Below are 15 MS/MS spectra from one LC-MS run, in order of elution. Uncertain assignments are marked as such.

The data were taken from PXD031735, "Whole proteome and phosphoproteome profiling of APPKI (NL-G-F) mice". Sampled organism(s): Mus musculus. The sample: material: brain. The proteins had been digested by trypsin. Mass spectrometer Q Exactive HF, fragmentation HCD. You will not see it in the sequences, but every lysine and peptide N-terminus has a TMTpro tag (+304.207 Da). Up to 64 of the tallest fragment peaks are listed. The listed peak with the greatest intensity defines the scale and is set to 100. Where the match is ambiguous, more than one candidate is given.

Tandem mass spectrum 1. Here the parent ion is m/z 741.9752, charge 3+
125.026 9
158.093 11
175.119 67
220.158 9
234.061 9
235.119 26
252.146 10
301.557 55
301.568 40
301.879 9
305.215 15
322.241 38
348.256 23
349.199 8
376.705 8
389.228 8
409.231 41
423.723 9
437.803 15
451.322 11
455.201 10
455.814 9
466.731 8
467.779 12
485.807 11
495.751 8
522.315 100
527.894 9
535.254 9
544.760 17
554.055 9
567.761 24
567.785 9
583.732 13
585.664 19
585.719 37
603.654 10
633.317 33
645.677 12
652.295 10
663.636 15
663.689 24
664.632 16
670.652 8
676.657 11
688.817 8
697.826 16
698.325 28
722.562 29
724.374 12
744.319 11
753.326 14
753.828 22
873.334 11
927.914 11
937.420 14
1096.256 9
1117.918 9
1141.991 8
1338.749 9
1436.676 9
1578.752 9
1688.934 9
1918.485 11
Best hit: GSS(ph)DGRGSDS(ph)ESDLPHR selected as M+1, very low; or GS(ph)SDGRGSDS(ph)ESDLPHR selected as M+1, very low
Fragment ions for the leading candidate: y1 at 175.119; y3 at 409.231; y4 at 522.315; y6 at 724.374; y1-NH3 at 158.093; y13-H3PO4^2 at 697.826; b4-H3PO4 at 633.317; b6-H3PO4^2 at 423.723; b8-H3PO4^2 at 495.751; intact tag at 305.215; y13-H3PO4^2 M+1 at 698.325

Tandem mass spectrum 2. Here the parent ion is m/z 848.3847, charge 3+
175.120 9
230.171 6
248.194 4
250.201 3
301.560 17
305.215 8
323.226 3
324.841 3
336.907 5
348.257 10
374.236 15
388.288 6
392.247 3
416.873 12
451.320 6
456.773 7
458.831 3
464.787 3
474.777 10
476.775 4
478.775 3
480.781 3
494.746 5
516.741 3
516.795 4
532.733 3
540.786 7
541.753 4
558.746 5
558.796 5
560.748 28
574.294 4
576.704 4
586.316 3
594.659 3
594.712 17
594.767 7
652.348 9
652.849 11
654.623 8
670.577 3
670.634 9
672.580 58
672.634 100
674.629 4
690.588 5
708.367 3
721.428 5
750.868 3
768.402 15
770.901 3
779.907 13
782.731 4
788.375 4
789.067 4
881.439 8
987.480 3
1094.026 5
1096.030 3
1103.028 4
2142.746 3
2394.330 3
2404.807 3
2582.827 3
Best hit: S(ph)PDSDSVS(ph)PGPQRPPPSSQR selected as M+1, very low; or SPDS(ph)DSVS(ph)PGPQRPPPSSQR selected as M+1, very low; or S(ph)PDSDS(ph)VSPGPQRPPPSSQR selected as M+1, very low; or SPDS(ph)DS(ph)VSPGPQRPPPSSQR selected as M+1, very low
Fragment ions for the leading candidate: y1 at 175.120; y5 at 574.294; y7 at 768.402; y12^2 at 652.348; y15-H3PO4^2 at 779.907; b3-H3PO4 at 586.316; b5-H3PO4 at 788.375; intact tag at 305.215; y12^2 M+1 at 652.849

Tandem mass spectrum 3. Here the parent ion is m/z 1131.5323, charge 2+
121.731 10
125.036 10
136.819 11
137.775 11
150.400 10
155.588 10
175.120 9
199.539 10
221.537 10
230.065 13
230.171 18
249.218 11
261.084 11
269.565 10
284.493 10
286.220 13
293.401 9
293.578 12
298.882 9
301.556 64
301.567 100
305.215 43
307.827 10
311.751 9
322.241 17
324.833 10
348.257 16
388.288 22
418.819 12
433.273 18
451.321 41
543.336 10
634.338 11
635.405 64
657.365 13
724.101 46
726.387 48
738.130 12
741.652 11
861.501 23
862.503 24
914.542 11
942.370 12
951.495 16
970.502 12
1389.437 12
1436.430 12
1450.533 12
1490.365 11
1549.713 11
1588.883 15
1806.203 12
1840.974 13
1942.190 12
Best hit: QSHS(ph)PQPSS(ph)PEPSK selected as M+1, low; or QSHS(ph)PQPS(ph)SPEPSK selected as M+1, very low
Fragment ions for the leading candidate: y1 at 451.321; y3 at 635.405; y5 at 861.501; b1 at 433.273; b3 at 657.365; b4-H3PO4 at 726.387; b6-H3PO4 at 951.495; intact tag at 305.215; y5 M+1 at 862.503

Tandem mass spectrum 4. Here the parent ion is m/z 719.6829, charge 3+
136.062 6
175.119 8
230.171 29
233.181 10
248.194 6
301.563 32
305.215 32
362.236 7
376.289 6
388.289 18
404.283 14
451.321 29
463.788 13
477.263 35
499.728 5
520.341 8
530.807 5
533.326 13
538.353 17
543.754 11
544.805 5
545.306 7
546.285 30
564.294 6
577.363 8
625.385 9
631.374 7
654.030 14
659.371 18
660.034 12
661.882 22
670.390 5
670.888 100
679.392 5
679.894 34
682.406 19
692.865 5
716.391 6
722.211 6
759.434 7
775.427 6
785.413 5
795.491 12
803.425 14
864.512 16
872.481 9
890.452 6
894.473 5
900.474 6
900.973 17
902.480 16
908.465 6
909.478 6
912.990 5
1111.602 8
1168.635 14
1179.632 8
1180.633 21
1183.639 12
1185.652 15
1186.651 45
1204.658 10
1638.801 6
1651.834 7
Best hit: VESRPTNPS(ph)EGS(ph)K selected as M+1, high
Modified residues: phosphorylation on S9 and phosphorylation on S12
Molecular formula: C72[13C]14H146N20[15N]4O35P2
Cleavages seen: 5 of 12
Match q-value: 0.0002
Order not fixed by the main ion series: S3-N7, S9-S12
Fragment ions: y1 at 451.321; b1 at 404.283; b2 at 533.326; b7^2 at 544.805; b8 at 1185.652; y2-H3PO4 at 520.341; y3-H3PO4 at 577.363; b4-NH3 at 759.434; b8-NH3 at 1168.635; a1 at 376.289; intact tag at 305.215; b7^2 M+1 at 545.306; b8 M+1 at 1186.651

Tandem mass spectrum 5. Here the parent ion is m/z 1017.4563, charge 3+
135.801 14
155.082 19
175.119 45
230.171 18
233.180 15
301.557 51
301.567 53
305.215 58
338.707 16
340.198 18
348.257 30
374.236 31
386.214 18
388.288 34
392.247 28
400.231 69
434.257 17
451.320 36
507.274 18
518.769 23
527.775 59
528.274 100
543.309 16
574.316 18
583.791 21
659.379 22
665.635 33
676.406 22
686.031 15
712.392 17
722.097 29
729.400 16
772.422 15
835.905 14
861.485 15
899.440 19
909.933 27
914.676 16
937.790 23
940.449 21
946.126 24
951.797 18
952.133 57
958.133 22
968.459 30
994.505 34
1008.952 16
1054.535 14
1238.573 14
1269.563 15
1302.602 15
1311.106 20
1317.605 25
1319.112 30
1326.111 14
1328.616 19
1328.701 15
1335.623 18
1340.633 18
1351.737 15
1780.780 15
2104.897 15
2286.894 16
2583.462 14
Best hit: SQRPS(ph)LEEES(ph)EEEPGEGGTRPGAR selected as M+2, moderate
Fragment ions: y1 at 175.119; y4 at 400.231; y8^2 at 386.214; y11 at 1054.535; y11^2 at 527.775; b1 at 392.247; b3 at 676.406; b3^2 at 338.707; b3-NH3 at 659.379; intact tag at 305.215; y11^2 M+1 at 528.274

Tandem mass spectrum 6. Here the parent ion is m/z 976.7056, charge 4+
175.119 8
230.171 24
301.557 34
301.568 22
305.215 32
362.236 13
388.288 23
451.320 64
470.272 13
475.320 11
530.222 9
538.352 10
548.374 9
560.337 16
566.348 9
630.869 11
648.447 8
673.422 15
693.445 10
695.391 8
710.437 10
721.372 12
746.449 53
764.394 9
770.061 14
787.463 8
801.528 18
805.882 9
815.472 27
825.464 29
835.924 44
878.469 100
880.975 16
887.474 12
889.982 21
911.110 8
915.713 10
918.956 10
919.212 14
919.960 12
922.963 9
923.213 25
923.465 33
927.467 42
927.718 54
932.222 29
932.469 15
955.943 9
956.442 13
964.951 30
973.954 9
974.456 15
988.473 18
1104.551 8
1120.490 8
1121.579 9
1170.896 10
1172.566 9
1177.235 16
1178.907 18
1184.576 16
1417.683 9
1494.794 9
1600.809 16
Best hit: GLRDS(ph)PSSSEDREEDEPS(ph)SRPVTSQTASK selected as M+1, very low; or GLRDS(ph)PSSSEDREEDEPSS(ph)RPVTSQTASK selected as M+1, very low; or GLRDS(ph)PSSSEDREEDEPSSRPVTS(ph)QTASK selected as M+1, very low; or GLRDS(ph)PSSSEDREEDEPSSRPVT(ph)SQTASK selected as M+1, very low
Fragment ions for the leading candidate: y1 at 451.320; y2 at 538.352; y4 at 710.437; b1 at 362.236; b2 at 475.320; b4 at 746.449; y14-H3PO4^2 at 880.975; b5-H3PO4 at 815.472; b11-H3PO4 at 1417.683; b15-H3PO4^2 at 973.954; internal EDRE at 530.222; intact tag at 305.215; b15-H3PO4^2 M+1 at 974.456

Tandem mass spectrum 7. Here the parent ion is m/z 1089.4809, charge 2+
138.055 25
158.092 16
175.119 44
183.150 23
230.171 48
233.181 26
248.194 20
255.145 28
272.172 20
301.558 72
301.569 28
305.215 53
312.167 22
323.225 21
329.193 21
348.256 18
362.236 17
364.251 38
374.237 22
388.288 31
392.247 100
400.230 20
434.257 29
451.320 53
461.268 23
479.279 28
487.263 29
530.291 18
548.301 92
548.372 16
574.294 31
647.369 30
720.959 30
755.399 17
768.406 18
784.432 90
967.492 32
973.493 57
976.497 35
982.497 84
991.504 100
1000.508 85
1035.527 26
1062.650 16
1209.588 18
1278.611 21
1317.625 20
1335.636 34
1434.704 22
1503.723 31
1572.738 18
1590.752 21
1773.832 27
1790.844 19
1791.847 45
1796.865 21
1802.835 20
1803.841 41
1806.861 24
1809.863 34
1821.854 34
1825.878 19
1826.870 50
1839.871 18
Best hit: SSS(ph)VGS(ph)SSSYPISSAGPR selected as M+1, very low; or SSS(ph)VGSS(ph)SSYPISSAGPR selected as M+1, very low; or SSS(ph)VGSSS(ph)SYPISSAGPR selected as M+1, very low; or SSS(ph)VGSSSSY(ph)PISSAGPR selected as M+1, very low
Fragment ions for the leading candidate: y1 at 175.119; y2 at 272.172; y3 at 329.193; y4 at 400.230; y5 at 487.263; y6 at 574.294; y8 at 784.432; b1 at 392.247; b2 at 479.279; y1-NH3 at 158.092; y2-NH3 at 255.145; y3-NH3 at 312.167; b2-H2O at 461.268; b3-H3PO4 at 548.301; b4-H3PO4 at 647.369; a1 at 364.251; intact tag at 305.215

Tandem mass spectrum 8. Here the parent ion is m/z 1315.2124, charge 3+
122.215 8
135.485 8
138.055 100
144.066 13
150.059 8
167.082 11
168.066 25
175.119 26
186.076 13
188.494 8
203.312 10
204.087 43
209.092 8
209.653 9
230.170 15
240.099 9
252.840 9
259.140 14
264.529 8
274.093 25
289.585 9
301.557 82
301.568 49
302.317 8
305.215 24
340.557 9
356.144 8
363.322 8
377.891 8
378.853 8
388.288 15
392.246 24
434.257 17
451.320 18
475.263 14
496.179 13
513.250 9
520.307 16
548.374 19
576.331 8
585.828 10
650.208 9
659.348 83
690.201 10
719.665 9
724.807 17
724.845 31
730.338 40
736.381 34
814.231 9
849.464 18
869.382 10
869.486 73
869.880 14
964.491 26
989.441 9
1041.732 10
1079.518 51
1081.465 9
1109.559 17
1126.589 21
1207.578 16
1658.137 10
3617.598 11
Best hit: SQSELDDQHDYDS(ph)VASDEDT(ph)DQEPLPSAGATR selected as M+1, very low; or SQSELDDQHDYDSVAS(ph)DEDT(ph)DQEPLPSAGATR selected as M+1, very low; or SQSELDDQHDYDS(ph)VAS(ph)DEDTDQEPLPSAGATR selected as M+1, very low
Fragment ions for the leading candidate: y1 at 175.119; y5 at 475.263; y7 at 659.348; y9 at 869.486; y11 at 1126.589; b1 at 392.246; b2 at 520.307; b4 at 736.381; b5 at 849.464; b6 at 964.491; b7 at 1079.518; b8 at 1207.578; b10^2 at 730.338; b12^2 at 869.382; y2-NH3 at 259.140; y11-NH3 at 1109.559; internal DDQH at 496.179; intact tag at 305.215; b12^2 M+1 at 869.880

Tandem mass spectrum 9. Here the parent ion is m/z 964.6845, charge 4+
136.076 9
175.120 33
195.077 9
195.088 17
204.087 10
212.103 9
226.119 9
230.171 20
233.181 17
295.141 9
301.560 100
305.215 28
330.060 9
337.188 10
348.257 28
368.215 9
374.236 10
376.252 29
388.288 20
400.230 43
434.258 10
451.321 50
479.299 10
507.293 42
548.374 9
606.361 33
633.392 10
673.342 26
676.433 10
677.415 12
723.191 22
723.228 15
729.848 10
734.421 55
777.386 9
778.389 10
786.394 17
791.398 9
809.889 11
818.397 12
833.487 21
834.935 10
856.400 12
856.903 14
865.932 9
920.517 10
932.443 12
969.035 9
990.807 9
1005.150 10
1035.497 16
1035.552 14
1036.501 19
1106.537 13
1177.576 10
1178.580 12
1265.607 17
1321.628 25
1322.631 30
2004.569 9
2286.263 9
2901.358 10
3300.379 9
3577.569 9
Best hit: AMVQVSDQTM(ox)HSIPTS(ph)PSHGSAAAYQGFS(ph)PQR selected as M+2, low; or AMVQVSDQTM(ox)HSIPTSPS(ph)HGSAAAYQGFS(ph)PQR selected as M+2, very low; or AMVQVSDQTM(ox)HS(ph)IPTSPSHGSAAAYQGFS(ph)PQR selected as M+2, very low; or AMVQVSDQTM(ox)HSIPT(ph)SPSHGSAAAYQGFS(ph)PQR selected as M+2, very low
Fragment ions for the leading candidate: y1 at 175.120; y3 at 400.230; b1 at 376.252; b2 at 507.293; b3 at 606.361; b4 at 734.421; b5 at 833.487; b6 at 920.517; b7 at 1035.552; b12^2 at 818.397; y6-H3PO4 at 673.342; y9-H3PO4 at 1035.497; y10-H3PO4 at 1106.537; y11-H3PO4 at 1177.576; y13-H3PO4 at 1321.628; y14-H3PO4^2 at 729.848; b12-NH3^2 at 809.889; b13-H2O^2 at 865.932; a1 at 348.257; a2 at 479.299; internal HG at 195.088; internal PQ at 226.119; Imm-Y at 136.076; intact tag at 305.215; y9-H3PO4 M+1 at 1036.501; y11-H3PO4 M+1 at 1178.580; y13-H3PO4 M+1 at 1322.631

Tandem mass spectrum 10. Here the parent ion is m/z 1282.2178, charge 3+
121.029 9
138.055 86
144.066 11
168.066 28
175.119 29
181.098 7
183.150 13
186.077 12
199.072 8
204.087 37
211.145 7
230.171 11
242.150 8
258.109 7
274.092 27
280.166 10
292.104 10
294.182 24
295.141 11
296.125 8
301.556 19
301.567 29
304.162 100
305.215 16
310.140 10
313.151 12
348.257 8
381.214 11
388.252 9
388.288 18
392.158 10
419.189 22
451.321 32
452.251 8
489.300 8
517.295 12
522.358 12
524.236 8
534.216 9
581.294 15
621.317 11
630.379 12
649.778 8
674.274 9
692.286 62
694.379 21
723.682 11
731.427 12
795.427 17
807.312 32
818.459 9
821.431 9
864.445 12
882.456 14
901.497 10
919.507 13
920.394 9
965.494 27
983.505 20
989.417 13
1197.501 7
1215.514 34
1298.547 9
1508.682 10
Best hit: M(ox)ELTSTPSQES(ph)AGGDLQS(ph)PLTPESIN(deam)GTDDER selected as M+1, high
Modified residues: oxidation on M1, phosphorylation on S11, phosphorylation on S18 and deamidation on N26
Molecular formula: C144[13C]7H246N38[15N]2O70P2S
Cleavages seen: 13 of 31
Order not fixed by the main ion series: P7-S24, G27-T28
Fragment ions: y1 at 175.119; y2 at 304.162; y3 at 419.189; y4 at 534.216; y6 at 692.286; y7 at 807.312; y8 at 920.394; b1 at 452.251; b2 at 581.294; b3 at 694.379; b4 at 795.427; b5 at 882.456; b6 at 983.505; y6-H2O at 674.274; y9-H2O at 989.417; y11-H2O at 1215.514; b2-CH4SO at 517.295; b3-CH4SO at 630.379; b4-CH4SO at 731.427; b5-CH4SO at 818.459; b5-H2O at 864.445; b6-CH4SO at 919.507; b6-H2O at 965.494; internal PL-CO at 183.150; internal PL at 211.145; internal LQ at 242.150; internal QE at 258.109; internal PSQ-H2O at 295.141; internal PSQ at 313.151; intact tag at 305.215

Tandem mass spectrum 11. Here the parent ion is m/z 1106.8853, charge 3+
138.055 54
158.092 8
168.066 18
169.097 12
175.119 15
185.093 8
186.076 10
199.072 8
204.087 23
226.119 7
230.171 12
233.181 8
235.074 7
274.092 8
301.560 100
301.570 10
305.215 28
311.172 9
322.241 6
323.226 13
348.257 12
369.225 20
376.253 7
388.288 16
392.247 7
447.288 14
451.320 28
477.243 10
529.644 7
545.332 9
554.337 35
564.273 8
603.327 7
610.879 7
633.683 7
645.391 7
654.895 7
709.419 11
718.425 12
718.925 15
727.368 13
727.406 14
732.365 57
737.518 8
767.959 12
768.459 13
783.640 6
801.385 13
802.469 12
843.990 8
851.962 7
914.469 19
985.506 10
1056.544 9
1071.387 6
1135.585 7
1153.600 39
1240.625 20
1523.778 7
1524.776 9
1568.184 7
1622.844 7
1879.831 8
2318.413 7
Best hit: KSS(ph)VDLSQVSM(ox)LSPAALS(ph)PASSSQR selected as M+1, moderate; or KS(ph)SVDLSQVSM(ox)LSPAALS(ph)PASSSQR selected as M+1, very low
Fragment ions for the leading candidate: y1 at 175.119; y4 at 477.243; y5 at 564.273; y7 at 732.365; b1 at 737.518; b5^2 at 603.327; b16^2 at 1153.600; y1-NH3 at 158.092; y8-H3PO4 at 801.385; y9-H3PO4 at 914.469; y10-H3PO4 at 985.506; y11-H3PO4 at 1056.544; y13-H3PO4 at 1240.625; b3-H3PO4^2 at 447.288; b5-H3PO4^2 at 554.337; b6-H3PO4^2 at 610.879; b8-H3PO4^2 at 718.425; b9-H3PO4^2 at 767.959; intact tag at 305.215; b8-H3PO4^2 M+1 at 718.925; b9-H3PO4^2 M+1 at 768.459

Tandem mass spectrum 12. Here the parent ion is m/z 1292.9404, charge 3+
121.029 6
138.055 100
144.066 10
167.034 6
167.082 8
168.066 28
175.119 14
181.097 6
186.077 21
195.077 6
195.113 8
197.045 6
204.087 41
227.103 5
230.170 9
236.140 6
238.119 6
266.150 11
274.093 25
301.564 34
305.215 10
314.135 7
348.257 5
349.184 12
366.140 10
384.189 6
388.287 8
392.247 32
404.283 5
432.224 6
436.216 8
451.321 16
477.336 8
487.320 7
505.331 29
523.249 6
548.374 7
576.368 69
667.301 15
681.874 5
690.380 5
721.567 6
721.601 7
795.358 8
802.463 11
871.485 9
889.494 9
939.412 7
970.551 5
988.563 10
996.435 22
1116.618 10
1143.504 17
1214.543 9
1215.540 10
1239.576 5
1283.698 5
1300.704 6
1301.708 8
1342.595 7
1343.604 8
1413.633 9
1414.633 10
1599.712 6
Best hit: SLAPESVQT(ph)TPPAPSAQ(deam)QTWAQAFGGSQGSSSSSR selected as M+1, very low; or SLAPESVQT(ph)TPPAPSAQQ(deam)TWAQAFGGSQGSSSSSR selected as M+1, very low; or SLAPESVQTT(ph)PPAPSAQQTWAQAFGGSQGSSSSSR selected as M+2, very low; or SLAPESVQT(ph)TPPAPSAQQTWAQAFGGSQGSSSSSR selected as M+2, very low
Fragment ions for the leading candidate: y1 at 175.119; y3 at 349.184; y4 at 436.216; y5 at 523.249; y7 at 667.301; y8 at 795.358; y10 at 939.412; y11 at 996.435; y12 at 1143.504; y13 at 1214.543; y14 at 1342.595; y15 at 1413.633; y16 at 1599.712; y25^2 at 1239.576; b1 at 392.247; b2 at 505.331; b3 at 576.368; b5 at 802.463; b6 at 889.494; b7 at 988.563; b8 at 1116.618; b2-H2O at 487.320; b6-H2O at 871.485; b7-H2O at 970.551; b10-H3PO4 at 1300.704; a2 at 477.336; a3 at 548.374; internal PP at 195.113; internal PE at 227.103; internal PPA at 266.150; internal PES at 314.135; intact tag at 305.215; y13 M+1 at 1215.540; b10-H3PO4 M+1 at 1301.708; y14 M+1 at 1343.604; y15 M+1 at 1414.633

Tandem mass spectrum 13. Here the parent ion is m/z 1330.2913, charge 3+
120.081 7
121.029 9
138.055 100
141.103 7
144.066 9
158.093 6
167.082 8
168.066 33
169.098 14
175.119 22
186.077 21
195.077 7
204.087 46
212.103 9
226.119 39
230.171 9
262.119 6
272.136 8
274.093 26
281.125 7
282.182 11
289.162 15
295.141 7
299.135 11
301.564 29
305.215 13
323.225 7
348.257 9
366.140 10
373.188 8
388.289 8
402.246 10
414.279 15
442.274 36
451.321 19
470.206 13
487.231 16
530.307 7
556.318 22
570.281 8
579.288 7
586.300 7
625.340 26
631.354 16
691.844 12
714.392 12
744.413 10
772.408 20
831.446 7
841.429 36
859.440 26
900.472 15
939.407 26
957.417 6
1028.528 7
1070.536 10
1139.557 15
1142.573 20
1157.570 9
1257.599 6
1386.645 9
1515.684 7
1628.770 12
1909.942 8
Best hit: HNS(ph)FSPNSPQFNVSSPALLEEDNQWM(ox)TQINR selected as M+1, low; or HNSFS(ph)PNSPQFNVSSPALLEEDNQWM(ox)TQINR selected as M+1, very low
Fragment ions for the leading candidate: y1 at 175.119; y2 at 289.162; y3 at 402.246; y4 at 530.307; y5 at 631.354; b1 at 442.274; b2 at 556.318; b5 at 957.417; y1-NH3 at 158.093; y2-NH3 at 272.136; y6-CH4SO at 714.392; y7-CH4SO at 900.472; y8-CH4SO at 1028.528; y9-CH4SO at 1142.573; y10-CH4SO at 1257.599; y11-CH4SO at 1386.645; y12-CH4SO at 1515.684; y13-CH4SO at 1628.770; y16-CH4SO at 1909.942; b3-H3PO4 at 625.340; b4-H3PO4 at 772.408; b5-H3PO4 at 859.440; b5-H2O at 939.407; b5-H2O^2 at 470.206; b7-H3PO4 at 1070.536; b8-H3PO4 at 1157.570; b8-H3PO4^2 at 579.288; b10-H3PO4^2 at 691.844; a1 at 414.279; internal SPN-H2O at 281.125; internal PAL at 282.182; internal SPN at 299.135; internal PQF at 373.188; internal PQFN at 487.231; internal PQFNV at 586.300; Imm-F at 120.081; intact tag at 305.215

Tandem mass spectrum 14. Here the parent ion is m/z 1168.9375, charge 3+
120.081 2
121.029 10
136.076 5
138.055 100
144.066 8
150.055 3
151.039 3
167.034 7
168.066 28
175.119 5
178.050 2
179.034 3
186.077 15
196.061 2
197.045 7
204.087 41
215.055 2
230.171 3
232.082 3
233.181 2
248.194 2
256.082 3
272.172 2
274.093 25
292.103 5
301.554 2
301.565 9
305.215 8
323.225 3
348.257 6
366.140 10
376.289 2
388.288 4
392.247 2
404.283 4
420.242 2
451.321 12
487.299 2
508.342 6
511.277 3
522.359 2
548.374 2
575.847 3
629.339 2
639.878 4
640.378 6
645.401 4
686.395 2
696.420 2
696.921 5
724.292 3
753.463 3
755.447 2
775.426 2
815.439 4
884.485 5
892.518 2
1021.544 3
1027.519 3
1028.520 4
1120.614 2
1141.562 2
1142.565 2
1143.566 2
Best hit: VFFGEHVHGATINFTM(ox)ENQIHQHGK selected as M+2, moderate; or VFFGEHVHGATIN(deam)FTM(ox)ENQIHQHGK selected as M+1, very low; or VFFGEHVHGATINFTM(ox)EN(deam)QIHQHGK selected as M+1, very low
Fragment ions for the leading candidate: y1 at 451.321; y2 at 508.342; y3 at 645.401; b1 at 404.283; b4 at 755.447; b5 at 884.485; b6 at 1021.544; b6^2 at 511.277; b7 at 1120.614; b8^2 at 629.339; a1 at 376.289; Imm-F at 120.081; intact tag at 305.215

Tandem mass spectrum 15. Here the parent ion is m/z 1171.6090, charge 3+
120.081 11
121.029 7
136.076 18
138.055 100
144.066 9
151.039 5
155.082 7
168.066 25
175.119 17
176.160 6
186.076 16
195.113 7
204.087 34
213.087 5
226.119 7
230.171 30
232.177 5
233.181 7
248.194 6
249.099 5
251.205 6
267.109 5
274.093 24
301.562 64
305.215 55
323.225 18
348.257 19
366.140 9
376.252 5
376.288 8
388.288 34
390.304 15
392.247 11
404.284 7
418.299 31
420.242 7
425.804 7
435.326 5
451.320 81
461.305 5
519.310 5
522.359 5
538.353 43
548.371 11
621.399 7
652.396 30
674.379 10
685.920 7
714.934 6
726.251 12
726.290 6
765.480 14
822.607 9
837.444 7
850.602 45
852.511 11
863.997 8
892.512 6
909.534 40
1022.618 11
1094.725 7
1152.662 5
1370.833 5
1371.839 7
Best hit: LKPFFEGM(ox)S(ph)QSSSQTEIGSLNSK selected as M+2, very low; or LKPFFEGM(ox)SQSSSQT(ph)EIGSLNSK selected as M+2, very low; or LKPFFEGM(ox)SQS(ph)SSQTEIGSLNSK selected as M+2, very low; or LKPFFEGM(ox)SQSS(ph)SQTEIGSLNSK selected as M+2, very low
Fragment ions for the leading candidate: y1 at 451.320; y2 at 538.353; y3 at 652.396; y4 at 765.480; y5 at 852.511; y6 at 909.534; y7 at 1022.618; b1 at 418.299; b2 at 850.602; b2^2 at 425.804; b4 at 1094.725; b5^2 at 621.399; b6 at 1370.833; b6^2 at 685.920; y6-NH3 at 892.512; a1 at 390.304; a2 at 822.607; Imm-F at 120.081; intact tag at 305.215; b6 M+1 at 1371.839